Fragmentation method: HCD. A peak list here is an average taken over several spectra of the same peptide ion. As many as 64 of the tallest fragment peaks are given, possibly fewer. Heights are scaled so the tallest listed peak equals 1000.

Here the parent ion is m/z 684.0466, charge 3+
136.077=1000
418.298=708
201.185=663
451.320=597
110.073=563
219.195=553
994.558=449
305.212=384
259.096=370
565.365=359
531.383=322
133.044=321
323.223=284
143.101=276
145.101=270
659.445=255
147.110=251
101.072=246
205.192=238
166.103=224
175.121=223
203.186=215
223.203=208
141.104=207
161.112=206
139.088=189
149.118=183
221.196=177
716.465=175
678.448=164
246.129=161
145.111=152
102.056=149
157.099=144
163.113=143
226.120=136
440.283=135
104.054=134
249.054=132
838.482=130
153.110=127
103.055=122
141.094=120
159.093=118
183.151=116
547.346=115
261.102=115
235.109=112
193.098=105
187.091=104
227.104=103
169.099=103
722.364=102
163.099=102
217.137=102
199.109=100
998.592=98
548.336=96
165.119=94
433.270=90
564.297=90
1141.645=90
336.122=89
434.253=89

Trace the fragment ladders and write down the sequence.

The precursor appears at m/z 684.0466 with charge 3+; its neutral mass is 2049.118 Da.

y series from the C-terminal end, starting value H2O + H+ (19.018):
y1 451.320: +432.302 = K(+304.21)
y2 565.365: +114.045 = N
y3 678.448: +113.083 = L/I
y(n) 838.482: +160.034 = possibly C + G
MH+ minus the last y ion: 1211.64 = a gap, not read here

Beginning at a proton (1.007), read the b ions from the N-terminus:
b1 418.298: +417.291 = L/I with the terminal +304.21
b2 531.383: +113.085 = L/I
b3 659.445: +128.062 = Q
b4 716.465: +57.020 = G
b6 994.558: +278.093 = possibly D + Y, or F + M, or M + M(+15.99)

b 994.558 plus y 838.482 differs from the neutral mass plus two protons by 218.09 = possibly A + F

The steps fix (+304.21)-LLQG<278.093><218.09><160.034>LNK(+304.21), where a mass stands for residues that they leave open. L is written for L/I.

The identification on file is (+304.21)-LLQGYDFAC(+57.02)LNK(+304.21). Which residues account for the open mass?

YD weighs 278.090, for the gap of 278.093.
FA weighs 218.106, for the gap of 218.09.
C(+57.02) weighs 160.031, for the gap of 160.034.
Whole peptide: calculated 2049.118 Da, measured 2049.118.

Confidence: near certain
Peak identities:
- imm. Q, 101.072
- imm. C(cam), 133.044
- imm. Y, 136.077
- tag ion, 305.212
- int(GYD), 336.122
- b1, 418.298
- y1, 451.320
- b2, 531.383
- y2-H2O, 547.346
- y2-NH3, 548.336
- y2, 565.365
- b3, 659.445
- y3, 678.448
- b4, 716.465
- y4, 838.482
- b6, 994.558